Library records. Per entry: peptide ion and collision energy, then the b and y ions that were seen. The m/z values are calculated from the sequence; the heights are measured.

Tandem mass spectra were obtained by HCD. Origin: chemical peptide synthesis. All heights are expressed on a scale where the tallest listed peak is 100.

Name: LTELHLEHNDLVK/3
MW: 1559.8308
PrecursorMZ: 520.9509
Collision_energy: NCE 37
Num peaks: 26
147.113 100 y1+
215.139 46 b2+
246.181 56 y2+
344.182 15 b3+
359.265 23 y3+
363.201 7 y6++
457.266 3 b4+
474.292 15 y4+
484.264 11 y8++
487.259 7 b8++
544.280 8 b9++
552.793 93 y9++
588.335 30 y5+
594.325 21 b5+
601.794 54 b10++
609.336 21 y10++
673.857 11 y11++
724.381 54 y12++
725.394 46 y6+
854.437 54 y7+
967.521 77 y8+
973.510 3 b8+
1087.553 3 b9+
1104.580 23 y9+
1202.580 18 b10+
1217.664 5 y10+

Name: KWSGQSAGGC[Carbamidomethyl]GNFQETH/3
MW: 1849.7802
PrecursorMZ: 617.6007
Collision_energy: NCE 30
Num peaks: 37
129.066 3 y2++
156.077 81 y1+
257.124 55 y2+
257.616 3 y4++
294.150 8 b5++
331.151 23 y5++
337.666 17 b6++
373.185 9 b7++
386.167 59 y3+
388.172 4 y6++
401.696 13 b8++
402.214 15 b3+
459.235 4 b4+
496.698 29 y8++
510.222 3 b10++
514.226 47 y4+
525.209 9 y9++
553.720 11 y10++
587.294 39 b5+
589.238 4 y11++
595.754 5 b12++
632.754 3 y12++
661.294 74 y5+
669.288 14 b13++
674.326 54 b6+
725.294 2 y14++
745.363 52 b7+
775.337 34 y6+
802.384 32 b8+
832.358 100 y7+
859.406 47 b9+
992.389 18 y8+
1019.436 11 b10+
1049.411 14 y9+
1076.458 10 b11+
1106.432 35 y10+
1190.501 11 b12+

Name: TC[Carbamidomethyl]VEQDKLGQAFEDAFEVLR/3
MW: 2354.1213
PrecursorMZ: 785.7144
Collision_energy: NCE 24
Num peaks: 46
175.119 8 y1+
262.086 69 b2+
288.203 8 y2+
361.154 25 b3+
387.271 9 y3+
487.734 2 b8++
489.748 2 y8++
490.197 14 b4+
516.314 17 y4+
563.282 9 y9++
580.274 16 b10++
598.801 2 y10++
615.793 34 b11++
618.255 7 b5+
662.830 3 y11++
663.382 30 y5+
689.327 14 b12++
691.341 2 y12++
733.282 7 b6+
734.420 22 y6+
747.883 2 y13++
753.848 15 b13++
811.362 13 b14++
811.930 6 y14++
846.880 7 b15++
849.446 48 y7+
861.377 4 b7+
869.444 17 y15++
920.415 3 b16++
933.473 24 y16++
974.461 10 b8+
978.489 54 y8+
984.936 4 b17++
997.995 69 y17++
1031.483 6 b9+
1034.470 2 b18++
1047.529 100 y18++
1125.557 38 y9+
1127.544 8 y19++
1159.541 8 b10+
1196.595 18 y10+
1230.578 11 b11+
1324.653 1 y11+
1377.647 2 b12+
1381.675 5 y12+
1494.759 1 y13+

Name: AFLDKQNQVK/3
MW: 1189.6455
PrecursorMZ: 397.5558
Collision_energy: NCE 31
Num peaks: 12
147.113 83 y1+
219.113 40 b2+
246.181 23 y2+
372.722 72 y6++
374.240 8 y3+
430.235 98 y7++
486.777 100 y8++
488.283 46 y4+
560.311 21 y9++
616.341 88 y5+
744.436 57 y6+
859.463 90 y7+

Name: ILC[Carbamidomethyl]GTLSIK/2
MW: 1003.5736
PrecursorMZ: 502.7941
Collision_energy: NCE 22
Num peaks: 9
147.113 2 y1+
227.175 37 b2+
347.229 2 y3+
387.206 9 b3+
389.710 19 y7++
446.252 15 y8++
618.382 20 y6+
778.413 100 y7+
891.497 15 y8+